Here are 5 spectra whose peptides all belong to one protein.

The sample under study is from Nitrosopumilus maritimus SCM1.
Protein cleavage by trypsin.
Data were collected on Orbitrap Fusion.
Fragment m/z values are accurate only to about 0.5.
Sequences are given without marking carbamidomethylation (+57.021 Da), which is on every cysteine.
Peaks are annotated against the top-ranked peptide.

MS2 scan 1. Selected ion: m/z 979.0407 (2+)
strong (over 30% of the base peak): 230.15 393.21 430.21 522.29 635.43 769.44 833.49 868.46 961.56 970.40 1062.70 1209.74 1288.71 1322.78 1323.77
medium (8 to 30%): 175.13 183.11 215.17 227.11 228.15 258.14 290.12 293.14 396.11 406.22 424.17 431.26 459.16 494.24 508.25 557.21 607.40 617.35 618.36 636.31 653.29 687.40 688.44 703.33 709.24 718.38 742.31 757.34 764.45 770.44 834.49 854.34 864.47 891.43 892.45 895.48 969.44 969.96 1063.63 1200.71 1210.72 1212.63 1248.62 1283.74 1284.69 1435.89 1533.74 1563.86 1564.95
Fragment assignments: 635.43 [y5], 833.49 [y7], 961.56 [y8], 1062.70 [y9], 1209.74 [y10], 1322.78 [y11], 1435.89 [y12], 1564.95 [y13], 864.47 [y14++], 230.15 [b2], 393.21 [b3], 895.48 [b7], 258.14 [y2-H2O], 617.35 [b5-H2O], 494.24 [a4], 607.40 [a5], 522.29 [y4 or b4], 970.40 [precursor-H2O++], 636.31 [y5 iso1], 834.49 [y7 iso1], 1063.63 [y9 iso1], 1210.72 [y10 iso1], 1323.77 [y11 iso1]
Assignment: TQYELIFTKPTIFVEK (very strong)

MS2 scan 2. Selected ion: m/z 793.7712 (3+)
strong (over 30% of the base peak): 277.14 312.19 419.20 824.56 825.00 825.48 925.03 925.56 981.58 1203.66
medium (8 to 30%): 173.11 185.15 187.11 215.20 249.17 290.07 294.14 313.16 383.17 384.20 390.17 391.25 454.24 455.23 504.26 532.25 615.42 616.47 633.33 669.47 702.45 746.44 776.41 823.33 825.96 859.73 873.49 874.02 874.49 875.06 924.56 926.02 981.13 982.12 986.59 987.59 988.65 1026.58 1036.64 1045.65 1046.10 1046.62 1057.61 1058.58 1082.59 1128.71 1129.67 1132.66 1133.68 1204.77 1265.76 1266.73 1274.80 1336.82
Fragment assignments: 873.49 [y8], 986.59 [y9], 1057.61 [y10], 1128.71 [y11], 1265.76 [y12], 1336.82 [y13], 776.41 [y15++], 824.56 [y16++], 874.02 [y17++], 924.56 [y18++], 981.13 [y19++], 1045.65 [y20++], 290.07 [b3], 419.20 [b4], 532.25 [b5], 1036.64 [y20-H2O++], 615.42 [b6-H2O], 504.26 [a5], 633.33 [b6 or y12++], 1058.58 [y10 iso1], 1129.67 [y11 iso1], 1266.73 [y12 iso1]
Assignment: AAFEITVPTIAHAALGGEIEQLK (very strong)

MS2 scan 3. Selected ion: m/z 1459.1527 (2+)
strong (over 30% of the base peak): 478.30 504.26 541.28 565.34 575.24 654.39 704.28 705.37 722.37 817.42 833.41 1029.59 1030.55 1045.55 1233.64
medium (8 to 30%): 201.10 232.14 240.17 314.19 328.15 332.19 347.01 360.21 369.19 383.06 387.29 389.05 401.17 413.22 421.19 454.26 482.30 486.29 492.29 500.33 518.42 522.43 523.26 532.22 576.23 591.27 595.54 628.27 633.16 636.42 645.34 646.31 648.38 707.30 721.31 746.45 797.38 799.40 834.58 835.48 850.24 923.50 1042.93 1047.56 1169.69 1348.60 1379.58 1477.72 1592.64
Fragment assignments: 232.14 [y2], 478.30 [y4], 591.27 [y5], 648.38 [y6], 705.37 [y7], 833.41 [y8], 1029.59 [y10], 1233.64 [y12], 1348.60 [y13], 1477.72 [y14], 1592.64 [y15], 421.19 [b4], 835.48 [b8], 332.19 [b3-H2O], 532.22 [b5-H2O], 645.34 [b6-H2O], 746.45 [b7-H2O], 817.42 [b8-H2O], 646.31 [b6-H2O iso1], 834.58 [y8 iso1], 1030.55 [y10 iso1]
Assignment: YSVAEITAPETYDEDGM[Oxidation]PVQGGLMDGR (very strong)

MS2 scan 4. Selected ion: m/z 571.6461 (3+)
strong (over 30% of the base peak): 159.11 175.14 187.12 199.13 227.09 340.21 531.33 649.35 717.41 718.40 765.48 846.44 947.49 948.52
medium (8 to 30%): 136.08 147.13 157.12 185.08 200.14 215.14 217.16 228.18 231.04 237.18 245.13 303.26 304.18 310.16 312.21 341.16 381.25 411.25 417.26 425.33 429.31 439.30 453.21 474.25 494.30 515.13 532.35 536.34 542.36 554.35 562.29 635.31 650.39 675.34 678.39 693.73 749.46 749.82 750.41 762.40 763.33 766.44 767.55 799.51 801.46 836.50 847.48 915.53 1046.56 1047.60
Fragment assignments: 175.14 [y1], 304.18 [y2], 417.26 [y3], 531.33 [y4], 717.41 [y5], 846.44 [y6], 947.49 [y7], 474.25 [y7++], 1046.56 [y8], 693.73 [y11++], 215.14 [b2], 425.33 [b4], 554.35 [b5], 157.12 [y1-H2O], 536.34 [b5-H2O], 187.12 [a2], 159.11 [immonium W], 532.35 [y4 iso1], 718.40 [y5 iso1], 847.48 [y6 iso1], 948.52 [y7 iso1], 1047.60 [y8 iso1]
Assignment: LTIPEIVTEWNIER (very strong)

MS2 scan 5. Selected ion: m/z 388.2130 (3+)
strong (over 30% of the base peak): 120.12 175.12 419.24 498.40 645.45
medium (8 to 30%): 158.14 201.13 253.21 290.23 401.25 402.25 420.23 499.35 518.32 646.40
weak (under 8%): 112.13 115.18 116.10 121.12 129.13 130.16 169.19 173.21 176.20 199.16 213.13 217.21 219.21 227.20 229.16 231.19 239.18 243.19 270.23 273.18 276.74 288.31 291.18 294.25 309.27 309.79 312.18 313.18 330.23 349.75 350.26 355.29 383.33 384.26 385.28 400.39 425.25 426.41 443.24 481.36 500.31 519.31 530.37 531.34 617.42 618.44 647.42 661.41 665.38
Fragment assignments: 175.12 [y1], 290.23 [y2], 419.24 [y3], 518.32 [y4], 665.38 [y5], 270.23 [b2], 383.33 [b3], 498.40 [b4], 645.45 [b5], 158.14 [y1-NH3], 273.18 [y2-NH3], 401.25 [y3-H2O], 253.21 [b2-NH3], 355.29 [a3], 120.12 [immonium F], 420.23 [y3 iso1], 499.35 [b4 iso1], 519.31 [y4 iso1], 646.40 [b5 iso1]
Assignment: IRLDFVEDR (very strong)

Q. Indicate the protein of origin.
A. Multifunctional fusion protein (rpo1C, A9A460).

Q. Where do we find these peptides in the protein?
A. YSVAEITAPETYDEDGMPVQGGLMDGR (25-51), TQYELIFTKPTIFVEK (155-170), LTIPEIVTEWNIER (350-363), IRLDFVEDR (389-397), AAFEITVPTIAHAALGGEIEQLK (1212-1234).

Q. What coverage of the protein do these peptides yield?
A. covered=89; length=1263 residues; coverage=7%